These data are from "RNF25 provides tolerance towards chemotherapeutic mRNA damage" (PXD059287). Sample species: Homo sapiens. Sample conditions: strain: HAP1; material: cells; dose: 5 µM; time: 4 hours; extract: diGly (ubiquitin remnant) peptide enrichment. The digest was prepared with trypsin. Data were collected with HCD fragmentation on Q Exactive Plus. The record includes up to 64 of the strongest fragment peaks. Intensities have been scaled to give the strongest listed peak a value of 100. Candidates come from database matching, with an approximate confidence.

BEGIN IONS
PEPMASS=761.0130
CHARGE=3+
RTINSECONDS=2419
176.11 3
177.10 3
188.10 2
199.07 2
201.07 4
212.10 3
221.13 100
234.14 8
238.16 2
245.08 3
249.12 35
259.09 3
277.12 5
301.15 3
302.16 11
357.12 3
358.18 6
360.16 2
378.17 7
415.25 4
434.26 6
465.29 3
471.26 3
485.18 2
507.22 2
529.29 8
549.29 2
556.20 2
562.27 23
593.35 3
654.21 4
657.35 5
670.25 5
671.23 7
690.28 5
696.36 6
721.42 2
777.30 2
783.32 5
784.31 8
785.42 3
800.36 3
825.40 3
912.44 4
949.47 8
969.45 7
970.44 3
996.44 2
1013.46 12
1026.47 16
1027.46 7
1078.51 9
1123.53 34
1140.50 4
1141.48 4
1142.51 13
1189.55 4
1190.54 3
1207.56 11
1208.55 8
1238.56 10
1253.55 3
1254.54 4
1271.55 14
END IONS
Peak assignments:
y2 +SK: 234.14
y4 +SI: 434.26
y5 +D: 549.29
y6 +F: 696.36
y7 +E: 825.40
y8 +S: 912.44
y9 +G: 969.45
y10 +G: 1026.47
y11 +P: 1123.53
y11^2+: 562.27
y12 +D: 1238.56
b2-NH3: 199.07
b5-H2O: 556.20
b6-H2O: 670.25
b6-NH3: 671.23
b7-H2O: 783.32
b7-NH3: 784.31
b9-H2O: 1140.50
b9-NH3: 1141.48
a2: 188.10
int PGG: 212.10
int LK[GG]D: 471.26
Putative peptide: QSDENNLK[GG]DPGGSEFDSISK, 99%
Modifications: a diglycine remnant of ubiquitin on K8; Precursor error: +1.3 ppm; Backbone bonds with an ion: 10 of 19; Measured neutral mass: 2280.017 Da; Residues the ladder does not order: Q1-K8, S17-I18, S19-K20